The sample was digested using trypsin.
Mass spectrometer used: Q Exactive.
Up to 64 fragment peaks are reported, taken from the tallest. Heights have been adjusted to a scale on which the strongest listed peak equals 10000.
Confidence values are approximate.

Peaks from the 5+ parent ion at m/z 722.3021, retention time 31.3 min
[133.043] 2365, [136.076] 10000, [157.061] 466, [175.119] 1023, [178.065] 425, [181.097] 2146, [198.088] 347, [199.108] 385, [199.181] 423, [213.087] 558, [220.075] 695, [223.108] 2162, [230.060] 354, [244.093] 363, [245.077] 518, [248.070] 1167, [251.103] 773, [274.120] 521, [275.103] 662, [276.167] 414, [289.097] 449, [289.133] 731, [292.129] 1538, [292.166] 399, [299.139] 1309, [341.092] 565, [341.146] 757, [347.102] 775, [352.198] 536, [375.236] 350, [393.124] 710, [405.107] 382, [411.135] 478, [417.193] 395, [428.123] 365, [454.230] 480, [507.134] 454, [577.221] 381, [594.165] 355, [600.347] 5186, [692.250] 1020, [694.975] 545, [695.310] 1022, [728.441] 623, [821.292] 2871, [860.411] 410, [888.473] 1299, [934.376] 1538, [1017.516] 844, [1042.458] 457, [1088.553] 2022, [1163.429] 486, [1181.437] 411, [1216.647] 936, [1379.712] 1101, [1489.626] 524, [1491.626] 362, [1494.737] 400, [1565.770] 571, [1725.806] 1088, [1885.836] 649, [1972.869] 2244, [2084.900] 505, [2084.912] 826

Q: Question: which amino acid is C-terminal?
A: Arginine, i.e. R.

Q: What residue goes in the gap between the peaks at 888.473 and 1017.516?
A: The gap comes to 129.043. The residue that fits is glutamate (E), residue mass 129.043.

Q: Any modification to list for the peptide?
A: Yes. What should be reported: carbamidomethylation on C2, carbamidomethylation on C4, carbamidomethylation on C8, carbamidomethylation on C14, carbamidomethylation on C15 and carbamidomethylation on C22.

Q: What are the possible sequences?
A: {"KC[Carbamidomethyl]QC[Carbamidomethyl]DELC[Carbamidomethyl]SYYQSC[Carbamidomethyl]C[Carbamidomethyl]ADYQAEC[Carbamidomethyl]KPQVTR": "fairly confident, 90%"}

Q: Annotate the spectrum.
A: [(133.043, "imm(C(cam))"), (136.076, "imm(Y)"), (175.119, "y1"), (220.075, "int(C[Carbamidomethyl]S-28)"), (223.108, "int(SY-28)"), (230.060, "int(C[Carbamidomethyl]S-18)"), (245.077, "int(DE)"), (248.070, "int(C[Carbamidomethyl]S)"), (251.103, "int(SY)"), (274.120, "int(LC[Carbamidomethyl])"), (276.167, "y2"), (289.097, "int(C[Carbamidomethyl]Q)"), (289.133, "b2"), (292.129, "int(YQ)"), (292.166, "y5-17(2+)"), (347.102, "int(C[Carbamidomethyl]AD)"), (375.236, "y3"), (393.124, "int(C[Carbamidomethyl]SY-18)"), (405.107, "int(C[Carbamidomethyl]DE)"), (411.135, "int(C[Carbamidomethyl]SY)"), (417.193, "b3"), (507.134, "int(C[Carbamidomethyl]C[Carbamidomethyl]AD)"), (577.221, "b4"), (600.347, "y5"), (692.250, "b5"), (728.441, "y6"), (821.292, "b6"), (888.473, "y7"), (934.376, "b7"), (1017.516, "y8"), (1088.553, "y9"), (1163.429, "b9-18"), (1181.437, "b9")]

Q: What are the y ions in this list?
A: y1, y2, y3, y5, y6, y7, y8 and y9.

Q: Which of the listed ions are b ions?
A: b2, b3, b4, b5, b6, b7 and b9.

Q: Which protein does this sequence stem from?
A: Vitronectin (VTN, F6V881), residues 37 to 64.